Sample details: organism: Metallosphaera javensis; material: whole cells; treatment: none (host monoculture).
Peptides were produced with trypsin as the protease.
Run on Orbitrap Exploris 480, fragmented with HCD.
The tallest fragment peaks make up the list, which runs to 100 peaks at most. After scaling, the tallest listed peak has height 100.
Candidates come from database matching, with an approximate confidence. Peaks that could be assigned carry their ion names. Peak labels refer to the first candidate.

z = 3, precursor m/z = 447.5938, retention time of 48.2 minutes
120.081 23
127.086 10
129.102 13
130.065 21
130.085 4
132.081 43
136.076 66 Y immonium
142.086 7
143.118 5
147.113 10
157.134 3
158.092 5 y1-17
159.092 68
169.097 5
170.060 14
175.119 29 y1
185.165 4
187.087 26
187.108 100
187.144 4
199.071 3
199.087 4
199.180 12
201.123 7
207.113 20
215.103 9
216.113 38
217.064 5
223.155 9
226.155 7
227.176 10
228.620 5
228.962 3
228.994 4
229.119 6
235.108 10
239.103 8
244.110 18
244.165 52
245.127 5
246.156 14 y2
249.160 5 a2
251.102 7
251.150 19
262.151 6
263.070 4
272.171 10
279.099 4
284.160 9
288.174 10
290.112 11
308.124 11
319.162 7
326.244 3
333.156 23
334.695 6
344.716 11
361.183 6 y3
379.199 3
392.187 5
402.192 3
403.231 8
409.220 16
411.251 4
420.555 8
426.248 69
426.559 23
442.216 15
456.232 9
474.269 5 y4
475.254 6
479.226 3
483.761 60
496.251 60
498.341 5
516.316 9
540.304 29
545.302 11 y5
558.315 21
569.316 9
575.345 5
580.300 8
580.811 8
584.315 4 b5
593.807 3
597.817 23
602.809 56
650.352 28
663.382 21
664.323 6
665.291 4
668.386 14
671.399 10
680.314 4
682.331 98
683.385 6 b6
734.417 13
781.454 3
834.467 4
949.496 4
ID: LYHGLVLALDAR (90%)
Modifications: none | Explained intensity: 10% | Backbone bonds with an ion: 7 of 11 | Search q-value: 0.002 | Stretches of unproven order: L1-L5